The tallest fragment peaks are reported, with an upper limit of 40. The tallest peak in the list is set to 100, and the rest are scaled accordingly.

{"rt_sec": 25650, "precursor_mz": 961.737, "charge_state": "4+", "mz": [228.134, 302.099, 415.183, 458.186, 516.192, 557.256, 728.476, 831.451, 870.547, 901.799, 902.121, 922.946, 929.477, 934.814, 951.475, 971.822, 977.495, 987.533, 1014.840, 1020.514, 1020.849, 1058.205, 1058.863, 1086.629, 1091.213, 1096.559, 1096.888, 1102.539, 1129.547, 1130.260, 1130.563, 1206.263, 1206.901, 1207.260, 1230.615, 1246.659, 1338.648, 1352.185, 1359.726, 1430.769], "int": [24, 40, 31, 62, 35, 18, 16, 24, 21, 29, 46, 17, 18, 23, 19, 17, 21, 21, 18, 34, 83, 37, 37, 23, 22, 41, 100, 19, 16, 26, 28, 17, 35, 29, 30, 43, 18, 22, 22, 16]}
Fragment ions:
- 228.134: b2
- 302.099: int ADD
- 458.186: b4
- 557.256: b5
- 728.476: y6
- 870.547: y8
- 901.799: y26³⁺
- 934.814: y27³⁺
- 977.495: y28³⁺
- 1020.514: y29³⁺
- 1020.849: y29³⁺ iso1
- 1058.205: y30³⁺
- 1086.629: y10
- 1096.559: y31³⁺
- 1096.888: y31³⁺ iso1
- 1206.263: y34³⁺
- 1246.659: y11
- 1352.185: y26²⁺
- 1359.726: y12
- 1430.769: y13
Best candidate: (carb)-LADDVDLEQVANETHGHVGADLAALC(cam)SEAALQAIRK, probable, 90%
Modified residues: carbamylation on the N-terminus and carbamidomethylation on C26 | Molecular formula: C161H263N49O58S | Explained intensity: 58% | Bonds covered: 14 of 35 | Protein: Transitional endoplasmic reticulum ATPase (VCP, P55072) | Residues: 390-425 | Taxon: Homo sapiens | Measured neutral mass: 3842.919 Da

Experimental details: Sample: Homo sapiens. Sample conditions: material: cell lysate tryptic digest; method: 1D RP UHPLC-MS/MS, 600 min gradient. Digest: trypsin. Which fragmentation method? HCD.